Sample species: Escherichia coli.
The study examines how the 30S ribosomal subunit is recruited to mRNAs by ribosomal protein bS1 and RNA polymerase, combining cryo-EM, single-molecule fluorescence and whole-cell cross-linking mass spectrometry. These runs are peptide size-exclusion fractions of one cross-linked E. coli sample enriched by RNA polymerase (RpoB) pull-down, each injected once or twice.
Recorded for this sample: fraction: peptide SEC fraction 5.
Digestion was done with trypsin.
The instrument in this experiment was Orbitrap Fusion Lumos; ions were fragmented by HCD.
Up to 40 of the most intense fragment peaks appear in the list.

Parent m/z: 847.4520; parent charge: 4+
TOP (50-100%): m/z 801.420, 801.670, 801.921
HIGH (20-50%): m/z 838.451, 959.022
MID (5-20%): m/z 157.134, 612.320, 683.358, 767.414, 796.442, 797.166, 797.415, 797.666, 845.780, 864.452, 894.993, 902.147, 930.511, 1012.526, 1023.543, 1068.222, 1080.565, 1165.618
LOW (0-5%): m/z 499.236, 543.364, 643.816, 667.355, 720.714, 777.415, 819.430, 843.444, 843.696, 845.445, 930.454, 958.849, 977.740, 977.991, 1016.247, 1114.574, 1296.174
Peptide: LAPAC(cam)GLLGGFGLNEGALAATVSHDSHNIVVIGR [0.90]
Mods: carbamidomethylation on C5 | Chemical formula: C148H240N44O45S | Precursor mass error: +6.6 ppm | Matched intensity: 89% | Bond coverage: 16 of 33 | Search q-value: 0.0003 | Observed mass: 3385.779 Da
Identified fragments: y5 (543.364) | y12 2+ (667.355) | y14 2+ (767.414) | y16 2+ (838.451) | y17 2+ (894.993) | y18 2+ (930.511) | y19 2+ (959.022) | y20 2+ (1023.543) | y21 2+ (1080.565) | y21 3+ (720.714) | y23 2+ (1165.618) | y23 3+ (777.415) | y25 3+ (845.445) | y26 2+ (1296.174) | y26 3+ (864.452) | y27 3+ (902.147) | y29 3+ (958.849) | y32 3+ (1068.222) | y32 4+ (801.420) | b7 (683.358) | b8 (796.442) | b12 (1114.574) | a2 (157.134) | internal-PAC(cam)GL (499.236) | internal-PAC(cam)GLL (612.320) | y32 4+ isotope (801.670) | y32 4+ 2nd isotope (801.921) | y25 3+ isotope (845.780)